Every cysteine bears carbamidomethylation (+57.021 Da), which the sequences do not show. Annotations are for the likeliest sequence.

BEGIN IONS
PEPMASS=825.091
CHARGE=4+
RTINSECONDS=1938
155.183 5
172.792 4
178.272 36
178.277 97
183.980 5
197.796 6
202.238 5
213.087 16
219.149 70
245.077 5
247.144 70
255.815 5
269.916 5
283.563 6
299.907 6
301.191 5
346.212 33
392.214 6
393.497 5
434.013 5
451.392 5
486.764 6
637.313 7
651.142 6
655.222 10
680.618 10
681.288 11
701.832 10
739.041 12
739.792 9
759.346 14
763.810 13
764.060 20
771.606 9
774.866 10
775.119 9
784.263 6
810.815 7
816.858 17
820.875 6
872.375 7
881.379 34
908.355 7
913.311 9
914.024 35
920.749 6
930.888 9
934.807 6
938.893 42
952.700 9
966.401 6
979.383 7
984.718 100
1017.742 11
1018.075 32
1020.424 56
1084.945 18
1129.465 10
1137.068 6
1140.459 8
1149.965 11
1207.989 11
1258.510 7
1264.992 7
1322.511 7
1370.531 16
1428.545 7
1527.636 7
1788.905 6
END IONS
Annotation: 392.214 = y4, 486.764 = y9^2, 637.313 = y12^2, 701.832 = y13^2, 759.346 = y14^2, 816.858 = y15^2, 881.379 = y16^2, 938.893 = y17^2, 1020.424 = y18^2, 680.618 = y18^3, 1084.945 = y19^2, 1370.531 = y24^2, 914.024 = y24^3, 984.718 = y26^3, 1017.742 = y27^3, 247.144 = b2, 346.212 = b3, 1129.465 = b10, 1258.510 = b11, 872.375 = y16-18^2, 1140.459 = y20-18^2, 219.149 = a2, 213.087 = PD internal, 245.077 = DE internal, 655.222 = PDPDDD internal, 1018.075 = y27^3 isotope
Proposed peptide: FVVPDPDDDEEYDEDDEEGDRISHSASSK [0.90]
Mods: none; Share of listed intensity explained: 60%; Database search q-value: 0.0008; Protein's organism: Saccharomyces cerevisiae; Neutral mass: 3296.335 Da; Order not shown by the fragments: F1-V2, P4-D5, P6-E10, E18-D20, R21-S25, A26-K29

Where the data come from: The sample was obtained from Saccharomyces cerevisiae. Sample conditions: material: purified proteins (cohesin, Tof1-Csm3, Chl1); treatment: with Mrc1; extract: size exclusion chromatography crosslink enrichment; fraction: SEC fraction 7. Proteins were proteolysed with trypsin. The data come from Orbitrap Fusion Lumos.